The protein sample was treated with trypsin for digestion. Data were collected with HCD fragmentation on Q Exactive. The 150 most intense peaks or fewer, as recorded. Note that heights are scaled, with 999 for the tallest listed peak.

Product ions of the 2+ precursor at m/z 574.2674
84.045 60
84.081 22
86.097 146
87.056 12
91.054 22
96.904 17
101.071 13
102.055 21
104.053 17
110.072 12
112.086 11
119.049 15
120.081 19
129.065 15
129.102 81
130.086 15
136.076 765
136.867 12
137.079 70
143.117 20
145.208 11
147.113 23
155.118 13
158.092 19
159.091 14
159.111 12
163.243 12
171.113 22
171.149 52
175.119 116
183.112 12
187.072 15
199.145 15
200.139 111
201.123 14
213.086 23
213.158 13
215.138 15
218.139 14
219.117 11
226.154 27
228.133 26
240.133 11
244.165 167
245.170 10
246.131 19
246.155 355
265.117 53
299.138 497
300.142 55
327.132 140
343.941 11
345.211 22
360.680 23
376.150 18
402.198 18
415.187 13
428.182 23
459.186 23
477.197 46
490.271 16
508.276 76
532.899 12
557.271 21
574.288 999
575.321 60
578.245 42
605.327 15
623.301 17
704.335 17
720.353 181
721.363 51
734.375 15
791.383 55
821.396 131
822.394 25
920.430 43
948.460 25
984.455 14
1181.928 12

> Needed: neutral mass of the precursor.
1146.520 Da, where the mass equals 2 times (m/z − 1.00728).

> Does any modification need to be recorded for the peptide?
No, none.

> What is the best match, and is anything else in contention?
#1 YYTPDYTPK (prob. 99%)

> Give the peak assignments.
136.076,Imm-Y
299.138,a2
720.353,y6
244.165,y2
327.132,b2
821.396,y7
129.102,y1-H2O
508.276,y4
137.079,Imm-Y 13C
300.142,a2 13C
265.117,internal YT
721.363,y6 13C
477.197,internal YTPD
226.154,y2-H2O
822.394,y7 13C
428.182,b3
213.086,internal PD
147.113,y1
360.680,y6++
84.081,Imm-K-NH3
345.211,y3
246.131,y4-NH3++
402.198,y7-H2O++
376.150,internal PDY
623.301,y5
490.271,y4-H2O
130.086,y1-NH3
984.455,y8
245.170,y2 13C